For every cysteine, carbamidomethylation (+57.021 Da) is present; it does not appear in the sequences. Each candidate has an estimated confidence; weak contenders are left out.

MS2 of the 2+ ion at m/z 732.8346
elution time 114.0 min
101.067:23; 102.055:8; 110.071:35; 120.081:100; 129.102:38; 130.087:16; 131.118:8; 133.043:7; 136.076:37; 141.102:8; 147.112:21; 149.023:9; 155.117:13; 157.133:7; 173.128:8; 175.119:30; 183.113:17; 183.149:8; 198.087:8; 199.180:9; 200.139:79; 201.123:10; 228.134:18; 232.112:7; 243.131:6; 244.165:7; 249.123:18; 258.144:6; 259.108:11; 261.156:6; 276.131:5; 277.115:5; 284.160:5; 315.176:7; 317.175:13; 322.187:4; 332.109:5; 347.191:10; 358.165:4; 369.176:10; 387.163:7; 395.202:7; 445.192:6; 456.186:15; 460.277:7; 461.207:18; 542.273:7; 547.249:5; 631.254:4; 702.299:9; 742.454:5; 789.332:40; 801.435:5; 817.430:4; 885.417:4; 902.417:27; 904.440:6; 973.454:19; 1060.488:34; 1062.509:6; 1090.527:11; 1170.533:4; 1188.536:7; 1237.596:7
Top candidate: EFQSALSCFGYR [confident]
Formula: C65H93N17O20S; Monoisotopic mass: 1463.6503 Da; Intensity explained: 46%; Protein: Programmed cell death protein, putative (A0A3Q0KH72); Protein positions: 93-104
Labelled peaks: 120.081 = imm(F); 789.332 = y6; 136.076 = imm(Y); 1060.488 = y9; 175.119 = y1; 902.417 = y7; 973.454 = y8; 249.123 = a2; 183.113 = internal LS-H2O; 259.108 = b2-H2O; 201.123 = internal LS; 702.299 = y5; 102.055 = a1; 173.128 = internal LS-CO; 133.043 = imm(C(cam)); 387.163 = b3-H2O; 395.202 = y3; 1188.536 = y10; 542.273 = y4; 276.131 = internal FQ; 277.115 = b2; 1170.533 = y10-H2O

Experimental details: The sample was sourced from Schistosoma mansoni. Recorded for this sample: material: male head; time: adult, 45 days after mouse infection; sex: male. The protein sample was treated with trypsin for digestion.